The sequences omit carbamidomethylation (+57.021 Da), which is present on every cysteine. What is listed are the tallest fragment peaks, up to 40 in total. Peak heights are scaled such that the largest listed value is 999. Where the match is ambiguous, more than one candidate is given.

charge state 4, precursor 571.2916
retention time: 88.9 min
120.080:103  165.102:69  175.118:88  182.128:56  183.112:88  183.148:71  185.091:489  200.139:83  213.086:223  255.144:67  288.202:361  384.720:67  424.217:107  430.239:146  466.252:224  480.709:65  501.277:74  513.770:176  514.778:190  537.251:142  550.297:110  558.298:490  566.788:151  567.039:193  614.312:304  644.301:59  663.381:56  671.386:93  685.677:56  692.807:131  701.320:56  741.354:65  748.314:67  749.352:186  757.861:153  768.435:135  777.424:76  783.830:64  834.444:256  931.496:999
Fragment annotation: 175.118 = y1; 430.239 = y4; 501.277 = y5; 558.298 = y6; 671.386 = y7; 768.435 = y8; 384.720 = y8++; 614.312 = y17+++; 685.677 = y19+++; 701.320 = b12++; 757.861 = b13++; 255.144 = y2-NH3; 424.217 = b4-H2O; 692.807 = b12-NH3++; 749.352 = b13-NH3++; 200.139 = a2; 566.788 = precursor-H2O++++; 567.039 = precursor-NH3++++; 185.091 = PS internal; 213.086 = DP internal; 120.080 = immonium F
Best match: QVVDPSKDFTFVLPIGASAPR, carrying a calcium ion in place of two protons (+37.947 Da) at an undetermined site
Reliability: possible

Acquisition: The material is from Nitrososphaera viennensis EN76. Proteins were digested with trypsin. MS/MS on Q Exactive HF, fragmentation by HCD.